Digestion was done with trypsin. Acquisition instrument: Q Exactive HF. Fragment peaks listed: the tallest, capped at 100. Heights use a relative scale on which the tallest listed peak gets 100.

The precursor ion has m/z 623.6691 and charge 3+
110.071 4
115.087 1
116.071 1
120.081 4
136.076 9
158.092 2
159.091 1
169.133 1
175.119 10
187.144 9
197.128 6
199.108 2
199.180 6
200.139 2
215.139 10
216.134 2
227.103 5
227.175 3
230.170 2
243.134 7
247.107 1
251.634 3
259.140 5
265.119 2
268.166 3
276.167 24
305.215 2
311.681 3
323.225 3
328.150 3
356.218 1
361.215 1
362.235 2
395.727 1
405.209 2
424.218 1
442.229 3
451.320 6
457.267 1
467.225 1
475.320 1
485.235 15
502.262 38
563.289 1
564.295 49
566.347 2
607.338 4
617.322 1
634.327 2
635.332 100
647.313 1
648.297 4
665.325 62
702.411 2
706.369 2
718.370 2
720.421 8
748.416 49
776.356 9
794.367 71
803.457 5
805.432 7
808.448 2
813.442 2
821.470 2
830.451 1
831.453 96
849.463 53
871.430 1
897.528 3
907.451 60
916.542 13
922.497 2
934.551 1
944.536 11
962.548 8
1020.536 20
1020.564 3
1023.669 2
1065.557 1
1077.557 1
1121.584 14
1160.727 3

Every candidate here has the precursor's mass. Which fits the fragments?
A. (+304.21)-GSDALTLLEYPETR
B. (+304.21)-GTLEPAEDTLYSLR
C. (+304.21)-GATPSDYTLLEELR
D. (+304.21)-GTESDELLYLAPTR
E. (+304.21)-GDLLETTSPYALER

A, (+304.21)-GSDALTLLEYPETR. The number of matched b and y ions is 16 for A, 3 for B, 2 for C, 3 for D and 3 for E.

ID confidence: very high
Peaks accounted for: 136.076 = immonium Y | 158.092 = y1-NH3 | 175.119 = y1 | 187.144 = int LT-CO | 197.128 = int LT-H2O | 199.108 = int PE-CO | 199.180 = int LL-CO | 215.139 = int LT | 227.103 = int PE | 227.175 = int LL | 243.134 = int LE | 251.634 = y4++ | 259.140 = y2-NH3 | 276.167 = y2 | 305.215 = cleaved tag | 328.150 = int PET | 356.218 = int LLE | 362.235 = b1 | 405.209 = y3 | 457.267 = int TLLE | 485.235 = y4-NH3 | 502.262 = y4 | 564.295 = b3 | 607.338 = a4 | 617.322 = b4-H2O | 635.332 = b4 | 647.313 = y5-H2O | 648.297 = y5-NH3 | 665.325 = y5 | 720.421 = a5 | 748.416 = b5 | 776.356 = y6-H2O | 794.367 = y6 | 821.470 = a6 | 831.453 = b6-H2O | 849.463 = b6 | 907.451 = y7 | 934.551 = a7 | 944.536 = b7-H2O | 962.548 = b7 | 1020.536 = y8 | 1121.584 = y9